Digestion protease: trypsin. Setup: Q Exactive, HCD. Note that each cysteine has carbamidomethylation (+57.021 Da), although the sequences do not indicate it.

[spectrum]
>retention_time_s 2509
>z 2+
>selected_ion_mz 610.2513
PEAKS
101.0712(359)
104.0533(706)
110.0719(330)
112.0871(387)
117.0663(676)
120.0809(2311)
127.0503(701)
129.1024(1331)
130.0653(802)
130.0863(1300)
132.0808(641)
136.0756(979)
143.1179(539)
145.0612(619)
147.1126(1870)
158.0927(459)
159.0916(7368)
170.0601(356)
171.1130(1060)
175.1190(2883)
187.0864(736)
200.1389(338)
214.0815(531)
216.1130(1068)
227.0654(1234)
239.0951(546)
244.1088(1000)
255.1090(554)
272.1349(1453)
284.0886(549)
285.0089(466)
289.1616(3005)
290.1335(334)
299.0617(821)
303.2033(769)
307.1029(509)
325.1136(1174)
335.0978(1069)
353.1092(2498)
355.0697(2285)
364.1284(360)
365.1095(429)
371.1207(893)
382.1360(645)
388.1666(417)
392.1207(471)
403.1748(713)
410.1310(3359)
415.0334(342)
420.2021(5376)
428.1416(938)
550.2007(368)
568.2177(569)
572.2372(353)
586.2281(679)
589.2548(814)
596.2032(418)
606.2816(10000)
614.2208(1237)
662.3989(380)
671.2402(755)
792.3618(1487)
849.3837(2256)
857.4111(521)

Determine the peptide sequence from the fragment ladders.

Neutral mass 1218.488 Da (precursor m/z 610.2513, 2+).

We read the y series from the C-terminus, starting from water plus a proton (19.018):
y1 175.1190: +156.1012 = R
y2 289.1616: +114.0426 = N
y3 420.2021: +131.0405 = M
y4 606.2816: +186.0795 = W
y5 792.3618: +186.0802 = W
y6 849.3837: +57.0219 = G
Remainder from the last y ion to MH+: 370.11 = a gap, left open

With a proton (1.007) as the starting point, the b ladder from the N-terminus reads:
b? 227.0654: +226.0581 = a gap, left open
b? 284.0886: +57.0232 = G
b? 371.1207: +87.0321 = S
b? 428.1416: +57.0209 = G
b? 614.2208: +186.0792 = W

What the steps support is <226.0581>GSGWWMNR; they leave the rest open.

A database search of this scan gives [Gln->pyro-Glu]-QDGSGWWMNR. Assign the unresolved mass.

[Gln->pyro-Glu]-QD accounts for the 226.0581 gap (calc. 226.059).
The whole peptide comes to 1218.488 Da, against 1218.488 measured.

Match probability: 99%
Annotated peaks: 175.1190 y1 +R, 289.1616 y2 +N, 420.2021 y3 +M, 606.2816 y4 +W, 792.3618 y5 +W, 849.3837 y6 +G, 227.0654 b2 +[Gln->pyro-Glu]-QD, 284.0886 b3 +G, 371.1207 b4 +S, 428.1416 b5 +G, 614.2208 b6 +W, 158.0927 y1-NH3, 272.1349 y2-NH3, 403.1748 y3-NH3, 589.2548 y4-NH3, 388.1666 y5-NH3^2+, 353.1092 b4-H2O, 410.1310 b5-H2O, 586.2281 a6, 117.0663 int(GS-CO), 127.0503 int(GS-H2O), 145.0612 int(GS), 216.1130 int(GW-CO), 244.1088 int(GW), 101.0712 imm(Q), 104.0533 imm(M), 112.0871 imm(R-NH3), 159.0916 imm(W)